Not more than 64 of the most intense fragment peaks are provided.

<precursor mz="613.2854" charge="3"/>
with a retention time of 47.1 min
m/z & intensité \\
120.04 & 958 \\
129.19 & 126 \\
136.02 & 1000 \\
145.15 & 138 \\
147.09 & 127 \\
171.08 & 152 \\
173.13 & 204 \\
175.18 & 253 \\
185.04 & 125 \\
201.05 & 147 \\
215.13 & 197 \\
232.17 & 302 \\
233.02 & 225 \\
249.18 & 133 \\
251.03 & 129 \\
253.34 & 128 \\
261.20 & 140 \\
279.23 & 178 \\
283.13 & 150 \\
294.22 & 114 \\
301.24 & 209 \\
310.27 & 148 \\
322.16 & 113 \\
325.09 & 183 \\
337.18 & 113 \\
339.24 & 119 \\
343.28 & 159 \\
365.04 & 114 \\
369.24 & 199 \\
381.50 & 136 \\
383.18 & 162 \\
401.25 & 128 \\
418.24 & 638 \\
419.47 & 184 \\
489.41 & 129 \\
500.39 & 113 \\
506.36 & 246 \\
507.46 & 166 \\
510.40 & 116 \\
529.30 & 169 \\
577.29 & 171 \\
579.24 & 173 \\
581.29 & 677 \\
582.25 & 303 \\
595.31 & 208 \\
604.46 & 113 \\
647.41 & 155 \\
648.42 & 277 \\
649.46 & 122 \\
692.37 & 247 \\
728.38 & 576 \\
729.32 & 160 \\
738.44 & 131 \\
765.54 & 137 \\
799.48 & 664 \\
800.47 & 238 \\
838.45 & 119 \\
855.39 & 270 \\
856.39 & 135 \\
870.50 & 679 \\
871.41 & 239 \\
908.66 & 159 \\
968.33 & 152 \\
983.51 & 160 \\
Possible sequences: {"YDANDIYIAAFYGEGR": 0.99}
Explained intensity: 56%; Measured neutral mass: 1836.834 Da; Order not shown by the fragments: Y1-D2, A3-D5, G13-E14
What each peak is: 120.04: imm. F, 136.02: imm. Y, 175.18: y1, 215.13: y2-NH3, 232.17: y2, 279.23: b2, 322.16: a3, 401.25: y4-NH3, 418.24: y4, 579.24: b5, 581.29: y5, 582.25: y5 M+1, 692.37: b6, 728.38: y6, 729.32: y6 M+1, 799.48: y7, 800.47: y7 M+1, 855.39: b7, 856.39: b7 M+1, 870.50: y8, 871.41: y8 M+1, 983.51: y9

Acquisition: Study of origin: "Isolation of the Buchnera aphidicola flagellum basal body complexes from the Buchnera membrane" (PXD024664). The sample was obtained from Buchnera aphidicola str. APS (Acyrthosiphon pisum). The sample: strain: APS (symbiont of Acyrthosiphon pisum); material: Buchnera cells isolated from pea aphids; host: Acyrthosiphon pisum line LSR1, 4th instar. Digested with trypsin. Data were collected on Orbitrap Fusion. Fragment tolerance: 0.5 m/z.